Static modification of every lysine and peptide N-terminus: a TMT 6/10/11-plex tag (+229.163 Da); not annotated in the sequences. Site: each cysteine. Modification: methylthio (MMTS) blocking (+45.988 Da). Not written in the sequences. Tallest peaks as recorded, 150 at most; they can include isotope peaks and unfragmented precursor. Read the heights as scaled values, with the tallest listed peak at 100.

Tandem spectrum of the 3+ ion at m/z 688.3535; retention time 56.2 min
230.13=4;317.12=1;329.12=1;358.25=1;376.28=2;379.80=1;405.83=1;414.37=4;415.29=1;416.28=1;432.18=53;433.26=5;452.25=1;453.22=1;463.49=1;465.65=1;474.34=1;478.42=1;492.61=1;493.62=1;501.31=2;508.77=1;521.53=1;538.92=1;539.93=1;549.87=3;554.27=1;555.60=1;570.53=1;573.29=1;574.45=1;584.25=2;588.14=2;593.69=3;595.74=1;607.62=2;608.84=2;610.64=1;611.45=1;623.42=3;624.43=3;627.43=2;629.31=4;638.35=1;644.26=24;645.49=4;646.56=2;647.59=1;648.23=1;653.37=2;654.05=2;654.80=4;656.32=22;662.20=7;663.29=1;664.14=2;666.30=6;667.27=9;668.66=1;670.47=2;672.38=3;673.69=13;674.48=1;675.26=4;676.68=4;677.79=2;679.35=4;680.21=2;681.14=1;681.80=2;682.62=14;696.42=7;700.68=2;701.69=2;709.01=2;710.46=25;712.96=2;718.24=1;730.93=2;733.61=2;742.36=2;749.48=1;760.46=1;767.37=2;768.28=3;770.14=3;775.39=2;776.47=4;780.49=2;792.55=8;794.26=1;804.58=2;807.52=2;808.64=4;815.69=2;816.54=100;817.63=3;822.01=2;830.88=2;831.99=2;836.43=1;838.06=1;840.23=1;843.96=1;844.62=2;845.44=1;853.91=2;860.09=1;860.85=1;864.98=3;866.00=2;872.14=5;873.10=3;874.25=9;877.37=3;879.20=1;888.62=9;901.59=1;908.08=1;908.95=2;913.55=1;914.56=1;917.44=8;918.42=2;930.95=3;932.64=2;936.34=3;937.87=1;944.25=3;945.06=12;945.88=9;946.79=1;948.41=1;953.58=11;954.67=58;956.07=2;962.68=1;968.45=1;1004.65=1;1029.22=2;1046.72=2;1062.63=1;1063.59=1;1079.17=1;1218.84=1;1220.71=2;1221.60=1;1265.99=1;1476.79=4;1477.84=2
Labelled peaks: 432.18 y4, 644.26 y6, 593.69 y9²⁺, 792.55 y12²⁺, 874.25 y13²⁺, 629.31 b3, 776.47 b4, 877.37 b5, 710.46 b8²⁺, 816.54 b10²⁺, 888.62 b12²⁺, 945.06 b13²⁺, 682.62 p-H2O³⁺, 433.26 y4 isotope
Best candidate: SYCFTANKPDGSIR
Probability: 0.99
Molecular formula: C84[13C]8H145N21[15N]2O26S2 | Monoisotopic mass: 2062.0382 Da | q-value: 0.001 | From protein: Dolichyl pyrophosphate Glc1Man9GlcNAc2 alpha-1,3-glucosyltransferase (ALG8, Q9BVK2) | Residues: 216-229 | Organism: Homo sapiens | Order taken from the database: A6-K8, P9-D10, G11-S12

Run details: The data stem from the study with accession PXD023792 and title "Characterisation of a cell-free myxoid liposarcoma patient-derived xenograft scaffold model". The sample under study is from Homo sapiens. The study builds a cell-free 3D model of myxoid liposarcoma by decellularising patient-derived xenograft tumours grown in nude mice. Mass spectrometry characterised the protein composition of the scaffolds (four replicates), which were then repopulated with sarcoma cells with or without FUS::DDIT3 expression and studied by RNA sequencing. Sample details: material: decellularised tumour scaffold; clinical group: myxoid liposarcoma. Proteins were subjected to digestion with trypsin. Instrument and fragmentation method: Orbitrap Fusion, CID. Fragment m/z values are accurate only to about 0.5.